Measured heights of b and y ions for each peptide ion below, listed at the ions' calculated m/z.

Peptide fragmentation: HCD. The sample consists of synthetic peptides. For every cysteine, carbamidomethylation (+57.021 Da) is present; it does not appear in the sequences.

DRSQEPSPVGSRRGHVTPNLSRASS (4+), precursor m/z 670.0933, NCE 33
(106.050 5) [y1]
(193.082 7) [y2]
(272.135 5) [b2]
(308.638 3) [b5++]
(400.680 3) [b7++]
(416.220 19) [y8++]
(484.915 2) [b13+++]
(487.226 5) [b4]
(507.252 6) [y5]
(549.608 6) [b15+++]
(582.631 7) [b16+++]
(616.269 45) [b5]
(620.336 6) [y6]
(626.673 5) [y18+++]
(686.679 10) [b19+++]
(688.035 100) [y20+++]
(724.374 6) [b20+++]
(731.049 10) [y21+++]
(734.379 6) [y7]
(753.384 4) [b21+++]
(773.735 11) [y22+++]
(802.746 23) [y23+++]
(831.432 33) [y8]
(932.480 7) [y9]
(939.506 4) [y18++]

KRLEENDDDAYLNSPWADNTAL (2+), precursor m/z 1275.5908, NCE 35
(132.102 6) [y1]
(203.139 13) [y2]
(285.203 20) [b2]
(304.187 6) [y3]
(527.330 34) [b4]
(656.373 26) [b5]
(675.302 13) [b11++]
(731.844 11) [b12++]
(770.416 17) [b6]
(832.382 9) [b14++]
(885.442 67) [b7]
(887.426 64) [y8]
(974.458 12) [y9]
(1000.469 66) [b8]
(1009.466 12) [b17++]
(1115.496 100) [b9]
(1186.533 31) [b10]
(1349.597 24) [b11]
(1435.685 19) [y13]

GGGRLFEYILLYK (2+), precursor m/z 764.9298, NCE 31
(147.113 40) [y1]
(310.176 82) [y2]
(328.173 5) [b4]
(423.260 26) [y3]
(440.719 19) [b8++]
(497.261 30) [b9++]
(536.344 16) [y4]
(553.803 18) [b10++]
(588.325 2) [b6]
(610.345 5) [b11++]
(649.428 1) [y5]
(717.368 20) [b7]
(812.492 5) [y6]
(880.431 49) [b8]
(941.534 4) [y7]
(993.515 85) [b9]
(1088.603 4) [y8]
(1106.599 100) [b10]
(1201.687 2) [y9]
(1219.683 83) [b11]
(1382.747 21) [b12]

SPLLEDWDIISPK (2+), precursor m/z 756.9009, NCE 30
(147.113 78) [y1]
(185.092 73) [b2]
(244.166 75) [y2]
(298.176 100) [b3]
(331.198 54) [y3]
(411.260 32) [b4]
(444.282 24) [y4]
(557.366 32) [y5]
(672.393 31) [y6]
(713.385 44) [y12++]
(973.499 71) [y8]
(1102.542 77) [y9]
(1215.626 68) [y10]
(1328.710 55) [y11]

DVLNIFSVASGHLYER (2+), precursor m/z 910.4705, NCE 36
(175.119 19) [y1]
(215.103 64) [b2]
(304.162 3) [y2]
(328.187 38) [b3]
(442.230 37) [b4]
(466.733 2) [y8++]
(467.225 13) [y3]
(555.314 17) [b5]
(580.309 11) [y4]
(633.317 3) [y11++]
(717.368 9) [y5]
(774.389 21) [y6]
(861.421 39) [y7]
(932.458 73) [y8]
(1031.527 36) [y9]
(1118.559 71) [y10]
(1265.627 100) [y11]
(1378.711 17) [y12]
(1492.754 10) [y13]

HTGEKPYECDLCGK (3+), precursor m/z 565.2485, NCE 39
(147.113 42) [y1]
(204.134 59) [y2]
(239.114 84) [b2]
(325.666 7) [b6++]
(364.165 100) [y3]
(425.178 26) [b4]
(471.719 8) [b8++]
(477.249 41) [y4]
(553.273 29) [b5]
(571.236 11) [y9++]
(592.276 22) [y5]
(609.248 20) [b10++]
(635.284 8) [y10++]
(752.307 40) [y6]
(778.840 11) [y13++]
(881.349 35) [y7]
(1044.412 25) [y8]
(1141.465 45) [y9]

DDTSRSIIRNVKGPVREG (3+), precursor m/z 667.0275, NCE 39
(181.095 5) [y3++]
(231.061 33) [b2]
(332.109 9) [b3]
(361.183 7) [y3]
(371.714 9) [y7++]
(522.775 13) [b9++]
(556.320 10) [y10++]
(557.304 27) [y5]
(575.242 10) [b5]
(579.797 8) [b10++]
(612.862 10) [y11++]
(614.326 100) [y6]
(662.274 10) [b6]
(669.404 11) [y12++]
(693.378 12) [b12++]
(712.920 39) [y13++]
(721.889 9) [b13++]
(742.421 58) [y7]
(775.358 19) [b7]
(841.489 16) [y8]
(888.442 15) [b8]
(955.532 22) [y9]

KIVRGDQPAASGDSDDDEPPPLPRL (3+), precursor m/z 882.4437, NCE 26
(288.203 2) [y2]
(298.200 3) [y5++]
(346.726 19) [y6++]
(385.256 31) [y3]
(395.253 100) [y7++]
(399.235 4) [b7++]
(447.761 4) [b8++]
(483.280 22) [b9++]
(497.356 2) [b4]
(498.340 5) [y4]
(518.799 23) [b10++]
(562.315 12) [b11++]
(590.825 6) [b12++]
(595.393 26) [y5]
(648.339 20) [b13++]
(669.404 11) [b6]
(691.855 8) [b14++]
(692.445 44) [y6]
(749.368 15) [b15++]
(789.498 98) [y7]
(797.463 26) [b7]
(805.371 3) [y15++]
(806.882 16) [b16++]
(864.395 33) [b17++]
(918.541 13) [y8]
(924.934 13) [y18++]
(928.917 60) [b18++]
(965.553 9) [b9]
(977.443 16) [b19++]
(1025.969 5) [b20++]
(1033.568 11) [y9]
(1036.590 16) [b10]
(1123.622 3) [b11]
(1131.038 9) [b22++]
(1148.595 9) [y10]
(1202.572 5) [y23++]
(1263.622 5) [y11]
(1350.654 3) [y12]
(1465.681 2) [y13]

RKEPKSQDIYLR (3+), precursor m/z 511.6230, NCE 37
(175.119 46) [y1]
(207.627 4) [b3++]
(256.153 17) [b4++]
(285.203 23) [b2]
(288.203 17) [y2]
(320.200 49) [b5++]
(363.716 17) [b6++]
(414.246 74) [b3]
(427.746 5) [b7++]
(451.266 62) [y3]
(485.259 17) [b8++]
(511.299 19) [b4]
(541.801 7) [b9++]
(560.311 10) [y9++]
(564.350 83) [y4]
(623.333 3) [b10++]
(639.394 39) [b5]
(679.377 100) [y5]
(726.426 4) [b6]
(807.436 42) [y6]
(854.484 2) [b7]
(894.468 82) [y7]
(969.511 4) [b8]
(1022.563 10) [y8]
(1119.616 6) [y9]
(1248.658 1) [y10]

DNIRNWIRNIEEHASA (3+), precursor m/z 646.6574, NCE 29
(177.087 8) [y2]
(230.077 2) [b2]
(248.124 6) [y3]
(385.183 3) [y4]
(514.226 3) [y5]
(534.789 2) [b8++]
(570.294 5) [y10++]
(591.810 2) [b9++]
(648.352 3) [b10++]
(712.873 18) [b11++]
(777.395 100) [b12++]
(845.924 39) [b13++]
(881.443 11) [b14++]

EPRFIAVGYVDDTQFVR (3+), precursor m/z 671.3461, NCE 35
(175.119 23) [y1]
(227.103 1) [b2]
(274.187 7) [y2]
(322.182 1) [b5++]
(325.685 1) [y5++]
(357.700 1) [b6++]
(383.198 2) [y6++]
(383.204 2) [b3]
(407.235 1) [b7++]
(421.256 14) [y3]
(435.745 2) [b8++]
(490.246 1) [y8++]
(517.277 1) [b9++]
(530.272 2) [b4]
(549.314 12) [y4]
(643.356 6) [b5]
(650.362 42) [y5]
(714.393 28) [b6]
(765.389 35) [y6]
(813.462 14) [b7]
(870.483 57) [b8]
(880.416 100) [y7]
(979.484 35) [y8]
(1033.547 26) [b9]
(1132.615 1) [b10]
(1142.548 5) [y9]
(1199.569 12) [y10]
(1247.642 1) [b11]
(1298.638 1) [y11]

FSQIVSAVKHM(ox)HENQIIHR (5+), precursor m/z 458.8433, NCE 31
(175.119 85) [y1]
(235.108 24) [b2]
(312.178 62) [y2]
(363.166 49) [b3]
(425.262 98) [y3]
(476.250 35) [b4]
(519.940 15) [y12+++]
(538.346 27) [y4]
(543.619 22) [y13+++]
(572.630 100) [y14+++]
(597.296 12) [y9++]
(605.653 44) [y15+++]
(665.825 42) [y10++]
(729.873 22) [y11++]
(779.407 13) [y12++]
(780.448 32) [y6]
(858.442 31) [y14++]
(909.490 11) [y7]

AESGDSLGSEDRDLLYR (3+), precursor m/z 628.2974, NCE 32
(175.119 4) [y1]
(201.087 21) [b2]
(288.119 2) [b3]
(338.182 1) [y2]
(418.243 5) [y6++]
(451.266 1) [y3]
(475.756 3) [y7++]
(540.278 1) [y8++]
(564.350 6) [y4]
(583.794 3) [y9++]
(612.304 24) [y10++]
(668.846 10) [y11++]
(679.377 1) [y5]
(712.362 28) [y12++]
(769.876 9) [y13++]
(773.355 1) [b15++]
(798.387 21) [y14++]
(835.478 1) [y6]
(841.903 100) [y15++]
(906.424 4) [y16++]